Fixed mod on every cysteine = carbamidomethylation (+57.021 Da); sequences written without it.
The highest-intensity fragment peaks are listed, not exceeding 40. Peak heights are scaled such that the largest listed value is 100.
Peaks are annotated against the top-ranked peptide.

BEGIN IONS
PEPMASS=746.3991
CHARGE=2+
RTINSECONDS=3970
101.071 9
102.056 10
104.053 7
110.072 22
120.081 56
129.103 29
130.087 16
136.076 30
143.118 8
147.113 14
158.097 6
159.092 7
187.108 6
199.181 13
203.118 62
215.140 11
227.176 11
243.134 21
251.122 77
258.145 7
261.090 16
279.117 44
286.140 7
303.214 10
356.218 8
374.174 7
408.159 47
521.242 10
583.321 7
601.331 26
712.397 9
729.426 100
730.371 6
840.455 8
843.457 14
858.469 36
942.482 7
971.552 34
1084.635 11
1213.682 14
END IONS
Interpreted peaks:
m/z 147.11: y1
m/z 303.21: y2
m/z 729.43: y6
m/z 858.47: y7
m/z 971.55: y8
m/z 1084.64: y9
m/z 1213.68: y10
m/z 279.12: b2
m/z 408.16: b3
m/z 521.24: b4
m/z 129.10: y1-H2O
m/z 130.09: y1-NH3
m/z 712.40: y6-NH3
m/z 840.46: y7-H2O
m/z 251.12: a2
m/z 199.18: internal LL-CO
m/z 215.14: internal EL-CO
m/z 227.18: internal LL
m/z 243.13: internal EL
m/z 261.09: internal ME
m/z 356.22: internal ELL
m/z 374.17: internal MEL
m/z 583.32: internal PLSER
m/z 102.06: Imm-E
m/z 104.05: Imm-M
m/z 120.08: Imm-F
Interpretation: FMELLEPLSERK
Confidence: confident
Not ruled out: none found
Modifications: none | Molecular formula: C67H110N16O20S | Error: +2.2 ppm | Matched intensity: 74% | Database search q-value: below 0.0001 | Observed mass: 1490.784 Da | Residues whose order the peaks leave open: F1-M2, P7-E10

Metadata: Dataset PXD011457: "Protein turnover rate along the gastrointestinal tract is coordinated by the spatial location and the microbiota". Species sampled: Mus musculus. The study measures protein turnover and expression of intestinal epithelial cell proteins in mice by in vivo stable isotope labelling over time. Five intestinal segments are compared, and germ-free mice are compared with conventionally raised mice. Sample details: fraction: SAX fraction pH 3. Proteolytic enzyme: trypsin. MS2 fragmentation method: HCD.